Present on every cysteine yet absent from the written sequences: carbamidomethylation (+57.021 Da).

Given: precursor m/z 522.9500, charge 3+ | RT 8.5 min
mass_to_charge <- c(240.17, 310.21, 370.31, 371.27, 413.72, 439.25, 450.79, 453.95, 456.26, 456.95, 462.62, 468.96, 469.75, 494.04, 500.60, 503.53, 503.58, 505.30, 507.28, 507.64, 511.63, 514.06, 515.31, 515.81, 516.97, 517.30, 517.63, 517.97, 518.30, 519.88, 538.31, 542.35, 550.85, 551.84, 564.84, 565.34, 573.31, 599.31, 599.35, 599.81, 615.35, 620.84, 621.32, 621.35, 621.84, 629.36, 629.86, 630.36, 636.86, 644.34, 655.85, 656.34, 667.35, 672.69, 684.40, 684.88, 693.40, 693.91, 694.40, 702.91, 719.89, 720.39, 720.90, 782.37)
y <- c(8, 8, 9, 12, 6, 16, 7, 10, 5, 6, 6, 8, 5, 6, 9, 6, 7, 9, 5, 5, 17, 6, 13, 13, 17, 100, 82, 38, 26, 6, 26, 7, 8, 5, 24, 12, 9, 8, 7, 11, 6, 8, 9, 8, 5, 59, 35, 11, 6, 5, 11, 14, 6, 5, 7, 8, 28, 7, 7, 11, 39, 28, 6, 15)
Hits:
1) KKLKGTEDEVEKY | 90%
Elemental formula: C69H115N17O24 | Monoisotopic mass: 1565.8301 Da | Cleavages seen: 10 of 12 | Observed mass: 1565.828 Da | Residues the ladder does not order: K4-T6
Fragment annotation:
310.21 y2 +KY
439.25 y3 +E
538.31 y4 +V
667.35 y5 +E
782.37 y6 +D
456.26 y7^2 +E
599.31 y10^2 +KGT
655.85 y11^2 +L
719.89 y12^2 +K
370.31 b3 +KKL
450.79 b8^2
515.31 b9^2 +E
564.84 b10^2 +V
629.36 b11^2 +E
693.40 b12^2 +K
240.17 b2-NH3
517.30 precursor-H2O^3

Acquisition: Species of origin: Homo sapiens. Conditions of this sample: material: neural retina; clinical group: healthy (no visual impairment). Proteolysis was carried out with chymotrypsin. Measurements were performed with timsTOF Pro 2 as the instrument. Expect fragment mass errors of up to 0.5 m/z.